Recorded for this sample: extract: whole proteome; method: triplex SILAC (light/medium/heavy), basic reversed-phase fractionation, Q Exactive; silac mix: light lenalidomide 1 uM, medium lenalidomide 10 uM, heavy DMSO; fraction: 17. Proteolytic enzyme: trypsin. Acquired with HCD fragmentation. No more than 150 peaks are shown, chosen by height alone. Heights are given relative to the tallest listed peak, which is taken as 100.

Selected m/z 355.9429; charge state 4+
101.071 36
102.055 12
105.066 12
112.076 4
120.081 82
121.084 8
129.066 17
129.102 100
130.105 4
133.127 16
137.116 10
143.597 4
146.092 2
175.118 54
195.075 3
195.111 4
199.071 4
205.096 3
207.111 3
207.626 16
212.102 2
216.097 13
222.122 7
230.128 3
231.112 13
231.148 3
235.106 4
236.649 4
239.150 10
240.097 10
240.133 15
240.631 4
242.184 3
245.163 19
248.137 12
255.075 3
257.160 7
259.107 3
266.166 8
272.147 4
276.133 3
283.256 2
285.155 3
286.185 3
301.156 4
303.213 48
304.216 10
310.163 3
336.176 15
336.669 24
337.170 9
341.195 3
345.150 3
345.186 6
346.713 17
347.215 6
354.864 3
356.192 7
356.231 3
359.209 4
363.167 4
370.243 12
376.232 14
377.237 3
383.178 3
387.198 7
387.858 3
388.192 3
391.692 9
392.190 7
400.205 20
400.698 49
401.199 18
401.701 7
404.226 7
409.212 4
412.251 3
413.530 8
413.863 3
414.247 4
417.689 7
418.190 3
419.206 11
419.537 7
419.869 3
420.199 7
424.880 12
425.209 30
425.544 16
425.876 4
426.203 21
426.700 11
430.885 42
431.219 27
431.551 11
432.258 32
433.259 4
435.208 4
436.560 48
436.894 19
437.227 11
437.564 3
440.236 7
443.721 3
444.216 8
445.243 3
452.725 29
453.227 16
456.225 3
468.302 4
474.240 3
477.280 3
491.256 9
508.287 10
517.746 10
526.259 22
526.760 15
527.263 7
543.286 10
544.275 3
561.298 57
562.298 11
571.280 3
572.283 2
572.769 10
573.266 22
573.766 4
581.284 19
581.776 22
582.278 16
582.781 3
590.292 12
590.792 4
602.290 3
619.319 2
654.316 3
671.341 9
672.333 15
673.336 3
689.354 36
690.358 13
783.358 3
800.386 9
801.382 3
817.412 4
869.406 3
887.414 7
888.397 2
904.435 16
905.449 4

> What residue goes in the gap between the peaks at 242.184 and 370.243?
Gap 128.059: glutamine (Q), residue mass 128.059.

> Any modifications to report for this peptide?
No.

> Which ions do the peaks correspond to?
175.118 = y1; 303.213 = y2; 432.258 = y3; 561.298 = y4; 689.354 = y5; 817.412 = y6; 409.212 = y6^2; 904.435 = y7; 452.725 = y7^2; 526.259 = y8^2; 590.292 = y9^2; 436.560 = y10^3; 242.184 = b2; 370.243 = b3; 286.185 = y2-17; 143.597 = y2-17^2; 414.247 = y3-18; 207.626 = y3-18^2; 543.286 = y4-18; 544.275 = y4-17; 272.147 = y4-18^2; 671.341 = y5-18; 672.333 = y5-17; 336.176 = y5-18^2; 336.669 = y5-17^2; 800.386 = y6-17; 400.205 = y6-18^2; 400.698 = y6-17^2; 887.414 = y7-17; 443.721 = y7-18^2; 444.216 = y7-17^2; 517.746 = y8-17^2; 581.284 = y9-18^2; 581.776 = y9-17^2; 207.111 = internal FS-28; 216.097 = internal SQ; 235.106 = internal FS; 248.137 = internal QF-28; 257.160 = internal KQ; 276.133 = internal QF; 363.167 = internal QFS; 404.226 = internal KQF; 491.256 = internal KQFS; 101.071 = imm. Q; 102.055 = imm. E; 120.081 = imm. F; 121.084 = imm. F iso1; 304.216 = y2 iso1; 337.170 = y5-17^2 iso1; 401.199 = y6-17^2 iso1; 401.701 = y6-17^2 iso2; 433.259 = y3 iso1; 436.894 = y10^3 iso1; 437.227 = y10^3 iso2; 437.564 = y10^3 iso3; 453.227 = y7^2 iso1; 526.760 = y8^2 iso1; 527.263 = y8^2 iso2; 562.298 = y4 iso1; 582.278 = y9-17^2 iso1; 582.781 = y9-17^2 iso2; 590.792 = y9^2 iso1; 673.336 = y5-17 iso1; 690.358 = y5 iso1; 801.382 = y6-17 iso1

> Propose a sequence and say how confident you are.
IKQFSQQEEKR, very high

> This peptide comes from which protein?
Serine/threonine-protein kinase 10 (STK10, O94804), residues 840 to 850.